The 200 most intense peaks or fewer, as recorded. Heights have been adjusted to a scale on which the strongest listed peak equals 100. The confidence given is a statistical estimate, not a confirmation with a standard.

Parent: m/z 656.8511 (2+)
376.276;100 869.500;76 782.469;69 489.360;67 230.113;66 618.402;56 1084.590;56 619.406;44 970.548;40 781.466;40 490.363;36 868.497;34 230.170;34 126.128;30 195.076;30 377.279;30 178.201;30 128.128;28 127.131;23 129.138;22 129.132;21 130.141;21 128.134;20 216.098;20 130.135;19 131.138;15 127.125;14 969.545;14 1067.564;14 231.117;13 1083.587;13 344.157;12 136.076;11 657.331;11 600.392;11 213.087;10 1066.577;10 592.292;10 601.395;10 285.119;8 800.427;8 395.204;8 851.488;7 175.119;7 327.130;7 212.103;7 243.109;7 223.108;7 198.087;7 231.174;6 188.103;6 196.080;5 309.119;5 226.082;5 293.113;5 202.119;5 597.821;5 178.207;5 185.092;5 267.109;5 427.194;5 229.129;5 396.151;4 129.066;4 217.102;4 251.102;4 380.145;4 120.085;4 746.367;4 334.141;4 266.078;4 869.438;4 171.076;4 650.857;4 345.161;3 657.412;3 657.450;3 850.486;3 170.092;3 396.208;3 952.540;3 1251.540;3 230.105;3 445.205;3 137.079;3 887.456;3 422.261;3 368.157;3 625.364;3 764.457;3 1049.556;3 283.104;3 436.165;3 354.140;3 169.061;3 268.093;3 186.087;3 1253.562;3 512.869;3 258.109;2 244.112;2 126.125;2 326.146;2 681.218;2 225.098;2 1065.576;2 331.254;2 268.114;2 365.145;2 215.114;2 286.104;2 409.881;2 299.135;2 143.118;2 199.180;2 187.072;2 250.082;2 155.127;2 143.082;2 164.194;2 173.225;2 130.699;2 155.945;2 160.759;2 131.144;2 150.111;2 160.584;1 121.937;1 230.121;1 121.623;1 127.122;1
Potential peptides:
1. TQNTSYEIK[TMT6plex]: 99%
Modified residues: a TMT 6/10/11-plex tag on K9 | Monoisotopic mass: 1311.6873 Da | Mass error: +0.2 ppm | Intensity explained: 62% | Backbone bonds with an ion: 7 of 8 | Residues the ladder does not order: T1-Q2
Annotated peaks:
mz,ion
126.125,tag reporter
126.128,tag reporter
127.122,tag reporter
127.125,tag reporter
127.131,tag reporter
128.128,tag reporter
128.134,tag reporter
129.132,tag reporter
129.138,tag reporter
130.135,tag reporter
130.141,tag reporter
131.138,tag reporter
131.144,tag reporter
136.076,immonium Y
137.079,immonium Y M+1
188.103,internal NT-CO
198.087,internal NT-H2O
202.119,a2
212.103,b2-H2O
213.087,b2-NH3
215.114,internal QN-CO
216.098,internal NT
217.102,internal NT M+1
223.108,internal SY-CO
230.113,b2
230.170,whole tag
231.117,b2 M+1
231.174,whole tag M+1
243.109,internal QN
244.112,internal QN M+1
251.102,internal SY
293.113,internal YE
326.146,b3-H2O
327.130,b3-NH3
344.157,b3
345.161,b3 M+1
376.276,y1
377.279,y1 M+1
380.145,internal SYE
427.194,b4-H2O
445.205,b4
489.360,y2
490.363,y2 M+1
600.392,y3-H2O
618.402,y3
619.406,y3 M+1
781.466,y4
850.486,y5-H2O
868.497,y5
969.545,y6
1065.576,y7-H2O
1083.587,y7

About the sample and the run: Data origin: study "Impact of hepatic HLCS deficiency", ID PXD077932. The sample derives from Mus musculus. Recorded for this sample: run type: fraction series; material: liver; genotype: Hlcs floxed; time: 24 h fasted; tmt mix: eGFP-injected control and iCre-injected Hlcs liver knockout; fraction: 7. Digestion: trypsin. Instrument: Orbitrap Fusion Lumos; fragmentation: HCD.